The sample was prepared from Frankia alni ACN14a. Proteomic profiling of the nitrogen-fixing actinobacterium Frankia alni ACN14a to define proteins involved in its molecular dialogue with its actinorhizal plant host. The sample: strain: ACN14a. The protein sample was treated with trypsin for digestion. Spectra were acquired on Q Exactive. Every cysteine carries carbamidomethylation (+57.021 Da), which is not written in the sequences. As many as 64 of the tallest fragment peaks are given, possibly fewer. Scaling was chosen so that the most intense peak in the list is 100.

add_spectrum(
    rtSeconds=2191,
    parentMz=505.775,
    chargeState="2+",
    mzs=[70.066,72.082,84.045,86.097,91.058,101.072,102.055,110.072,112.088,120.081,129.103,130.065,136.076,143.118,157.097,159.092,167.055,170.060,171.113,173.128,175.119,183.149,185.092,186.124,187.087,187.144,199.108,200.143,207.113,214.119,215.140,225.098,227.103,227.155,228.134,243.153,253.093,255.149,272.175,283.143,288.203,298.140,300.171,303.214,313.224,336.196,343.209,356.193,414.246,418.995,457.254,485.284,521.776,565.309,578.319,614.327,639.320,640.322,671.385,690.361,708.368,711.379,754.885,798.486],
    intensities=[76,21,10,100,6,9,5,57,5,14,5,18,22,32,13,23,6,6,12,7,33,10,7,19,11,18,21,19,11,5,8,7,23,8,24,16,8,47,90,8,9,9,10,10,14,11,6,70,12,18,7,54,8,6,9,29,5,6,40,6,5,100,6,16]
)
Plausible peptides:
1. WLPEAAAPR (0.99)
Mods: none
Monoisotopic mass: 1009.5345 Da
Bonds covered: 7 of 8
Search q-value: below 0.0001
Protein's organism: Frankia alni
Ion assignments:
711.379	y7
86.097	immonium L/I
272.175	y2
70.066	immonium P
356.193	y7++
485.284	y5
255.149	y2-NH3
175.119	y1
614.327	y6
159.092	immonium W
227.103	int. PE
199.108	int. PE-CO
414.246	y4
300.171	b2
84.045	immonium E-H2O
298.140	int. PEA
343.209	y3
102.055	immonium E
214.119	int. AAA
112.088	immonium R-NH3